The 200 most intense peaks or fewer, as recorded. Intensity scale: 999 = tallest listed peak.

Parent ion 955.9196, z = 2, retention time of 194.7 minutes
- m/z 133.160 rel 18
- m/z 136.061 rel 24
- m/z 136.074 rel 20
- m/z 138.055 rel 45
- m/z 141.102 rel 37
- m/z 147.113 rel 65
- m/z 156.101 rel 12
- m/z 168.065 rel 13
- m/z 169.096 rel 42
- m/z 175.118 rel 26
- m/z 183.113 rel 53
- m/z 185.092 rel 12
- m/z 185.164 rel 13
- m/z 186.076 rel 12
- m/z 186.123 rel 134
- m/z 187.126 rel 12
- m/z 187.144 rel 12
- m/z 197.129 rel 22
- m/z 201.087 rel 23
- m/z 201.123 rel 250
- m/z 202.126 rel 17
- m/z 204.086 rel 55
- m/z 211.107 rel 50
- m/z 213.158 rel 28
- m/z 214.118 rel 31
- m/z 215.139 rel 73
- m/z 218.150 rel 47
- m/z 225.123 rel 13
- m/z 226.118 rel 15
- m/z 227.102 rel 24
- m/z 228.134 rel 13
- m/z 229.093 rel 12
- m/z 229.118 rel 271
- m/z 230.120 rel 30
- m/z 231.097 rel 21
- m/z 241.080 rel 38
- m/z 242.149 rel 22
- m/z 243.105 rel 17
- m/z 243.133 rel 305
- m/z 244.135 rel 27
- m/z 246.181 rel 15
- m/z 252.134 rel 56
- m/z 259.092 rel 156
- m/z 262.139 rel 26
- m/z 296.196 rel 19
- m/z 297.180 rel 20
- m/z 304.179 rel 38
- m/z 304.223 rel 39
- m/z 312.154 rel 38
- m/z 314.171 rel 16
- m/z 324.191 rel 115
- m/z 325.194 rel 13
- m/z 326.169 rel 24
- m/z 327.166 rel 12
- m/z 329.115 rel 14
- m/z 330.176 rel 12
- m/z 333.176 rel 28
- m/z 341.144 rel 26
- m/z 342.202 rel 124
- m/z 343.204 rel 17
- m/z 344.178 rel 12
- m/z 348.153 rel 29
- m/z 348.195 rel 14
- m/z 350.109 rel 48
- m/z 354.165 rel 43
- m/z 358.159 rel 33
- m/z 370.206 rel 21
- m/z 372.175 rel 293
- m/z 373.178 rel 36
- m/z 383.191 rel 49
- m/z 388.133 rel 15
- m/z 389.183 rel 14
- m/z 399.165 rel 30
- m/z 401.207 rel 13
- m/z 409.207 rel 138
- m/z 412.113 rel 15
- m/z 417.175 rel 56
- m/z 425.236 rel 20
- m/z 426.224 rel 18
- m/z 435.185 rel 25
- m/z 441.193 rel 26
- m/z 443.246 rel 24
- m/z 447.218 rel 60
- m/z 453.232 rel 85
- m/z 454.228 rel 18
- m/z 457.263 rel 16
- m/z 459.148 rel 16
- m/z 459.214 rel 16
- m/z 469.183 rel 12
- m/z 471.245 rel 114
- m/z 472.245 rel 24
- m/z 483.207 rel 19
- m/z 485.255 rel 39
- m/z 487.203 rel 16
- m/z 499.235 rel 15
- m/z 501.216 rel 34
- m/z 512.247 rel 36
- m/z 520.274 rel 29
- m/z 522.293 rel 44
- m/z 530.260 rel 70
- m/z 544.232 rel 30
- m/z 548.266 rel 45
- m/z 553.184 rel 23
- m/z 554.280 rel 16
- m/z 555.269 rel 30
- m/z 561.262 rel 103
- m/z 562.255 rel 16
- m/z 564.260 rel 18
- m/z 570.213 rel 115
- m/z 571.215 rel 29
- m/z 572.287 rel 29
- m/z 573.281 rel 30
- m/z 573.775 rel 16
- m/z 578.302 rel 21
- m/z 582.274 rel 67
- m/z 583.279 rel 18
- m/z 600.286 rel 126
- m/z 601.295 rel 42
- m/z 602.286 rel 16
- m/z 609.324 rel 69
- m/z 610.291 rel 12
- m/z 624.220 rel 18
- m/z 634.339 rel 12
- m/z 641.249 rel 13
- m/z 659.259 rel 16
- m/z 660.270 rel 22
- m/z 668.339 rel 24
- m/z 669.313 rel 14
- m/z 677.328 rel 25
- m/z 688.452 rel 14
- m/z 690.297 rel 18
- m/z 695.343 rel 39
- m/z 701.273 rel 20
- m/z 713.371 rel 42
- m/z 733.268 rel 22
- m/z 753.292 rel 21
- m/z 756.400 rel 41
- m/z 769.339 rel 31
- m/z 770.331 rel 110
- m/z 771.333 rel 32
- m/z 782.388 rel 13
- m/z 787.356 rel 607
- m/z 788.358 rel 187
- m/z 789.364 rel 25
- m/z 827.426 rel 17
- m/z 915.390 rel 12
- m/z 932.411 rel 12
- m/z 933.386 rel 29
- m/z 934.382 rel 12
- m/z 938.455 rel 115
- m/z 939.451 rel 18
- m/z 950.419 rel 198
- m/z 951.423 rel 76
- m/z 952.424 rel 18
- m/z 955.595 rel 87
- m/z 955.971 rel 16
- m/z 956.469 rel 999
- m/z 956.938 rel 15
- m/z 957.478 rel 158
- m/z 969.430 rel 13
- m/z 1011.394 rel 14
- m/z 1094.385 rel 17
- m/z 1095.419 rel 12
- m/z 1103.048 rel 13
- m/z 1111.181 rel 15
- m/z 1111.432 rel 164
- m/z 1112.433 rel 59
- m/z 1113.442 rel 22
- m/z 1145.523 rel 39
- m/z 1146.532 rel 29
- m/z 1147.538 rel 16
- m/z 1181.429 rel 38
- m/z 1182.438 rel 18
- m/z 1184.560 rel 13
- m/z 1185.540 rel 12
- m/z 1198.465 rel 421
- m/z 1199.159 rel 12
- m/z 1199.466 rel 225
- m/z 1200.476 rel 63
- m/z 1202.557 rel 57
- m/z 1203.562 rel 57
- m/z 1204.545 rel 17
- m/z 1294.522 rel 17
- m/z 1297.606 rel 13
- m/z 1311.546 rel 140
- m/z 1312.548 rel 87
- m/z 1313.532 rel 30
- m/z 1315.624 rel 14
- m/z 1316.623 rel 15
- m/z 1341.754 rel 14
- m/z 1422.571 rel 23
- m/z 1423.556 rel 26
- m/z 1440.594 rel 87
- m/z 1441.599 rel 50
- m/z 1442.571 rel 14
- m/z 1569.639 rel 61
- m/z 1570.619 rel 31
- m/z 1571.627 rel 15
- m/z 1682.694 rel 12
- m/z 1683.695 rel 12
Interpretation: EVLEEISC(+58.01)YPENNDAK
Confidence: 0.99
Mods: carboxymethylation on C8
Monoisotopic mass: 1909.8251 Da
Precursor mass error: -0.3 ppm
Matched intensity: 57%
Bond coverage: 14 of 15
Residues whose order the peaks leave open: E1-V2
Fragment assignments: 136.074 is immonium Y, 147.113 is y1, 185.164 is internal-VL-CO, 201.123 is a2, 202.126 is a2 isotope, 211.107 is b2-H2O, 213.158 is internal-VL, 215.139 is internal-LE-CO, 218.150 is y2, 225.123 is internal-LE-H2O, 227.102 is internal-PE, 229.093 is internal-NN, 229.118 is b2, 230.120 is b2 isotope, 231.097 is internal-EE-CO, 241.080 is internal-EE-H2O, 243.133 is internal-LE, 244.135 is internal-LE isotope, 259.092 is internal-EE, 324.191 is b3-H2O, 325.194 is b3-H2O isotope, 333.176 is y3, 341.144 is internal-PEN, 342.202 is b3, 343.204 is b3 isotope, 354.165 is internal-LEE-H2O, 372.175 is internal-LEE, 373.178 is internal-LEE isotope, 443.246 is a4, 447.218 is y4, 453.232 is b4-H2O, 471.245 is b4, 472.245 is b4 isotope, 544.232 is y5-NH3, 561.262 is y5, 570.213 is internal-PENND, 571.215 is internal-PENND isotope, 582.274 is b5-H2O, 583.279 is b5-H2O isotope, 600.286 is b5, 601.295 is b5 isotope, 641.249 is internal-PENNDA, 690.297 is y6, 713.371 is b6, 769.339 is y7-H2O, 770.331 is y7-NH3, 771.333 is y7-NH3 isotope, 782.388 is b7-H2O, 787.356 is y7, 788.358 is y7 isotope, 789.364 is y7 2nd isotope, 932.411 is y8-H2O, 933.386 is y8-NH3, 934.382 is y8-NH3 isotope, 950.419 is y8, 951.423 is y8 isotope, 952.424 is y8 2nd isotope, 1111.432 is y9, 1112.433 is y9 isotope, 1113.442 is y9 2nd isotope, 1181.429 is y10-NH3, 1182.438 is y10-NH3 isotope, 1198.465 is y10, 1199.466 is y10 isotope, 1200.476 is y10 2nd isotope, 1294.522 is y11-NH3, 1311.546 is y11, 1312.548 is y11 isotope, 1422.571 is y12-H2O, 1423.556 is y12-NH3, 1440.594 is y12, 1441.599 is y12 isotope, 1569.639 is y13

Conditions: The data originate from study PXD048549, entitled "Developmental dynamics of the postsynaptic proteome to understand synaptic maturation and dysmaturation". The study covers Callithrix jacchus and Mus musculus. Recorded for this sample: health: normal; time: adult; extract: postsynaptic density fraction. Digestion protease: trypsin. Setup: Q Exactive HF-X, HCD.